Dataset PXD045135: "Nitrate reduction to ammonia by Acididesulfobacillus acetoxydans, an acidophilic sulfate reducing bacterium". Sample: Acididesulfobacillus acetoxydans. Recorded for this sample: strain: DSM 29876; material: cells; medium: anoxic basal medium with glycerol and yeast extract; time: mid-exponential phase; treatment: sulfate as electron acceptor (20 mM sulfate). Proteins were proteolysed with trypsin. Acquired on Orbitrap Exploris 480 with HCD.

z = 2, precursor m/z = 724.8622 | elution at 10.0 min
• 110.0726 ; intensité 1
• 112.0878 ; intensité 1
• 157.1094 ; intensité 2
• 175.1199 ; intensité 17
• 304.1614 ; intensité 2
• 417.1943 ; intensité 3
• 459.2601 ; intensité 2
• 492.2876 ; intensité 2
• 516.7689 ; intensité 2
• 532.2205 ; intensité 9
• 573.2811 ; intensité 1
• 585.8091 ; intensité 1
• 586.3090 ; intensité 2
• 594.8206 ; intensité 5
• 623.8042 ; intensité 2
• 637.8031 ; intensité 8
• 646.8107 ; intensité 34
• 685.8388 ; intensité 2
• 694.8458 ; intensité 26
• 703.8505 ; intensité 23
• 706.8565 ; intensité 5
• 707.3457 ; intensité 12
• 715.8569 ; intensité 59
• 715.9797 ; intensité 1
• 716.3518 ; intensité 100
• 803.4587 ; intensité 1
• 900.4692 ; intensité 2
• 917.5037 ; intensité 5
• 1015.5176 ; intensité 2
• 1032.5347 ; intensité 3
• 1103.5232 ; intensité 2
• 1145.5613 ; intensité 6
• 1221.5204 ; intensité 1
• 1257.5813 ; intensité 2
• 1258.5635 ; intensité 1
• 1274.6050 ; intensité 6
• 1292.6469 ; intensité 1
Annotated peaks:
112.0878	imm. R-NH3
157.1094	y1-H2O
175.1199	y1
304.1614	y2
417.1943	b3
459.2601	y7++
516.7689	y8++
532.2205	b4
573.2811	b9++
585.8091	y9-H2O++
586.3090	y9-NH3++
594.8206	y9++
637.8031	b10++
715.8569	p-H2O++
716.3518	p-NH3++
803.4587	y6
900.4692	y7-NH3
917.5037	y7
1032.5347	y8
1145.5613	b9
1257.5813	b10-NH3
1274.6050	b10
Assignment: MERDNLVMRER
Confidence: 99%
Other contenders: none close
PTMs: none
Formula: C57H101N21O19S2
Monoisotopic mass: 1447.7024 Da
Precursor error: +5.1 ppm
Share of listed intensity explained: 67%
Protein match: PspA/IM30 family (DEACI_2451, A0A8S0WGD1)
Location: 148-158
Neutral mass: 1447.710 Da